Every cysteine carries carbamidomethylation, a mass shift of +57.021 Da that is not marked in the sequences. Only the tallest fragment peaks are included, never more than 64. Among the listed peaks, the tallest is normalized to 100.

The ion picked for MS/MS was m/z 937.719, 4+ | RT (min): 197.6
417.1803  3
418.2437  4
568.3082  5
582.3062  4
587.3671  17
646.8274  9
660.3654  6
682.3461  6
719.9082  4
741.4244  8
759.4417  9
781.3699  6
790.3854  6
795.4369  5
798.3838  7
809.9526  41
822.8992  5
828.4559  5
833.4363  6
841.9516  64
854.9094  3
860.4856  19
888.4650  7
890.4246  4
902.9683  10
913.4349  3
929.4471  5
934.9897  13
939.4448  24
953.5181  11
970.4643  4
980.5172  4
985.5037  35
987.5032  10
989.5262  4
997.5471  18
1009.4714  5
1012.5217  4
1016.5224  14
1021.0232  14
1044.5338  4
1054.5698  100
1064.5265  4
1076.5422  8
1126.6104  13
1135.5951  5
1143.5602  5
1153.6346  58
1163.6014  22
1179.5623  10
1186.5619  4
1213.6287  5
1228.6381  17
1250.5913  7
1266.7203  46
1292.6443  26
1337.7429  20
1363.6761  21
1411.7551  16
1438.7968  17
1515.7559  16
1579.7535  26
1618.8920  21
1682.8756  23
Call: IGLFRPGM[+15.9949]QFEATDQATGEPM[+15.9949]TALVGHTVLEATAR
P(correct): 99%
PTMs: oxidation on M8 and oxidation on M21; Calculated mass: 3746.8396 Da; Intensity explained: 79%; Cleavages seen: 21 of 34; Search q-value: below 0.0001; Protein match: Rhoptry protein 4 (ROP4, Q5Y808); Position in protein: 265-299
Peak identities: int. PM[+15.9949]TA (417.1803); y4 (418.2437); y11-H2O++ (568.3082); b10++ (582.3062); b5 (587.3671); b11++ (646.8274); y6 (660.3654); b12++ (682.3461); y14++ (719.9082); y7-H2O (741.4244); y7 (759.4417); b14-H2O++ (781.3699); b14++ (790.3854); y16-CH4SO++ (809.9526); y16-NH3++ (833.4363); y16++ (841.9516); y8 (860.4856); b8 (888.4650); y18++ (934.9897); y9-NH3 (980.5172); y19++ (985.5037); y9 (997.5471); y20-NH3++ (1012.5217); b9 (1016.5224); y20++ (1021.0232); y10 (1054.5698); y21-NH3++ (1076.5422); y11 (1153.6346); b10 (1163.6014); y12 (1266.7203); b11 (1292.6443); y13 (1337.7429); b12 (1363.6761); y14 (1438.7968); b14-CH4SO (1515.7559); b14 (1579.7535); y16-CH4SO (1618.8920); y16 (1682.8756)

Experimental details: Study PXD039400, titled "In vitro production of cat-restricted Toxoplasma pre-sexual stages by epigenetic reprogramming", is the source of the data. Organisms in this study: Homo sapiens and Toxoplasma gondii RH. Sample conditions: strain: RH AP2XII-1 mAID / AP2XI-2 mAID; material: infected human foreskin fibroblast cells; genotype: AP2XII-1 and AP2XI-2 conditional double knockdown (auxin-inducible degron); treatment: indole-3-acetic acid (AP2 depletion); time: 48 h; medium: DMEM with 10% fetal bovine serum. The sample was digested using trypsin. Spectrometer: Q Exactive HF.